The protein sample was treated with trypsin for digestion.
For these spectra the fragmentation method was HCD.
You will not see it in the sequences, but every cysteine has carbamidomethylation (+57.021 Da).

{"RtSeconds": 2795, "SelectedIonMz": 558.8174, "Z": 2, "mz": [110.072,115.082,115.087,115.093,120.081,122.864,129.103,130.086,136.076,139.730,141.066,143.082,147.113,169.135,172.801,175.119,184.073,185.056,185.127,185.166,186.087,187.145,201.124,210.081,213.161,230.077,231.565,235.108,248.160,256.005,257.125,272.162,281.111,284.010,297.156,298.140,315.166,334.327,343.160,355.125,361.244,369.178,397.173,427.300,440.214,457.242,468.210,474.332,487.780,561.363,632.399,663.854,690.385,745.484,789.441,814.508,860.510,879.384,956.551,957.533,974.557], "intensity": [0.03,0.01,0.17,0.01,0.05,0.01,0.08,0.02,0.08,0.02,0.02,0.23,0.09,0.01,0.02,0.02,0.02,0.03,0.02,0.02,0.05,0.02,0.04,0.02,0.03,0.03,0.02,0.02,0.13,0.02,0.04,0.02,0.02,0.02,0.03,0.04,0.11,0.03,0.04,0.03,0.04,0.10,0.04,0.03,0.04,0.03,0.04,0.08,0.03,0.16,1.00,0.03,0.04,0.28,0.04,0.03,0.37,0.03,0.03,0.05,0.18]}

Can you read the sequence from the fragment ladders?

Neutral mass 1115.620 Da (precursor m/z 558.8174, 2+).

The y ions, taken from the C-terminus, build up from water plus a proton (19.018):
y1 147.113: +128.095 = K
y2 248.160: +101.047 = T
y3 361.244: +113.084 = L/I
y4 474.332: +113.088 = L/I
y5 561.363: +87.031 = S
y6 632.399: +71.036 = A
y7 745.484: +113.085 = L/I
y8 860.510: +115.026 = a mass that would fit D
y9 974.557: +114.047 = N
Taking the last y ion from MH+ leaves 142.07 = a mass that would fit A + A

The b series is read from the N-terminus and starts from a proton (1.007):
b2 143.082: +142.075 = a mass that would fit A + A
b3 257.125: +114.043 = N

Result: <gap 142.075>N<gap 115.026>LASLLTK, incomplete where a mass is shown. L is written for L/I.

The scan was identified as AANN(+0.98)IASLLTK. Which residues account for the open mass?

Gap 142.075 -> AA (142.074)
Gap 115.026 -> N(+0.98) (115.027)
Its calculated mass is 1115.619 Da, and the precursor gives 1115.620.

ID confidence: confident
What each peak is: y6 (632.399), y8 (860.510), y7 (745.484), b2 (143.082), y9 (974.557), a2 (115.087), y5 (561.363), y2 (248.160), y1 (147.113), y1-H2O (129.103), y4 (474.332), y9-NH3 (957.533), int AN (186.087), int SL (201.124), b5-NH3 (468.210), b3 (257.125), int NN(+0.98)I (343.160), y3 (361.244), int NN(+0.98) (230.077), y9-H2O (956.551), b4-NH3 (355.125), y9^2 (487.780), y1-NH3 (130.086), int IAS (272.162), int IA (185.127)